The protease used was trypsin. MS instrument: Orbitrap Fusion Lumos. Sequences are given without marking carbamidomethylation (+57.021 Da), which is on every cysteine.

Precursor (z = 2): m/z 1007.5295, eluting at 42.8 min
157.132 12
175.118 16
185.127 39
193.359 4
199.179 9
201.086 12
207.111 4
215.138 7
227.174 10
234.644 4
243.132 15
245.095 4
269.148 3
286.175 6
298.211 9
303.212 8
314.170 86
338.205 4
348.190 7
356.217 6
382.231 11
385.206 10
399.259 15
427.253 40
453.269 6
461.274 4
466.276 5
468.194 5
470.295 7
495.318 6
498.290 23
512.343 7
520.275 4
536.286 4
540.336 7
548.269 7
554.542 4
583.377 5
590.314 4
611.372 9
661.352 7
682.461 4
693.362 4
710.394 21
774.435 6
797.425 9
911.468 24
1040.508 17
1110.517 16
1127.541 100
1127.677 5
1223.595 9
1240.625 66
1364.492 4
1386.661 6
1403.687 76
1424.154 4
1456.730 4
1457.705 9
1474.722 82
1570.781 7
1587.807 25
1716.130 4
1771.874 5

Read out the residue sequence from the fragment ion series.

The precursor has m/z 1007.5295 and charge 2+, which gives a neutral mass of 2013.044 Da.

Reading from the C-terminal end, the y series starts at water plus a proton (19.018):
y1 175.118: +156.100 = R
y2 303.212: +128.094 = K
y3 466.276: +163.064 = Y
y5 710.394: +244.118 = a gap (could be F + P, or L/I + M, in either order)
y6 797.425: +87.031 = S
y7 911.468: +114.043 = N
y8 1040.508: +129.040 = E
y9 1127.541: +87.033 = S
y10 1240.625: +113.084 = L/I
y11 1403.687: +163.062 = Y
y12 1474.722: +71.035 = A
y13 1587.807: +113.085 = L/I
MH+ minus the last y ion: 426.24 = a gap, not read here

Start at 1.007 (a proton) and follow the b series from the N-terminus:
b2 185.127: +184.120 = a gap (could be A + L/I, in either order)
b3 314.170: +129.043 = E
b4 427.253: +113.083 = L/I
b5 540.336: +113.083 = L/I
b6 611.372: +71.036 = A
b7 774.435: +163.063 = Y

Sequence with mass gaps: <184.120>ELLAYLSENS<244.118>YKR. Any L could be I.

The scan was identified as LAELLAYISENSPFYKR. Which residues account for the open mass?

LA accounts for the 184.120 gap (calc. 184.121).
PF accounts for the 244.118 gap (calc. 244.121).
Whole peptide: calculated 2013.057 Da, measured 2013.044.

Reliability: 99%
Labelled peaks: 157.132 (a2), 175.118 (y1), 185.127 (b2), 199.179 (int. LL-CO), 201.086 (int. AE), 215.138 (int. EL-CO), 227.174 (int. LL), 243.132 (int. EL), 286.175 (a3), 298.211 (int. LLA), 303.212 (y2), 314.170 (b3), 338.205 (int. ELL-H2O), 348.190 (int. LAY), 356.217 (int. ELL), 399.259 (a4), 427.253 (b4), 461.274 (int. LLAY), 466.276 (y3), 512.343 (a5), 536.286 (int. PFYK), 540.336 (b5), 583.377 (a6), 611.372 (b6), 693.362 (y5-NH3), 710.394 (y5), 774.435 (b7), 797.425 (y6), 911.468 (y7), 1040.508 (y8), 1110.517 (y9-NH3), 1127.541 (y9), 1223.595 (y10-NH3), 1240.625 (y10), 1386.661 (y11-NH3), 1403.687 (y11), 1457.705 (y12-NH3), 1474.722 (y12), 1570.781 (y13-NH3), 1587.807 (y13)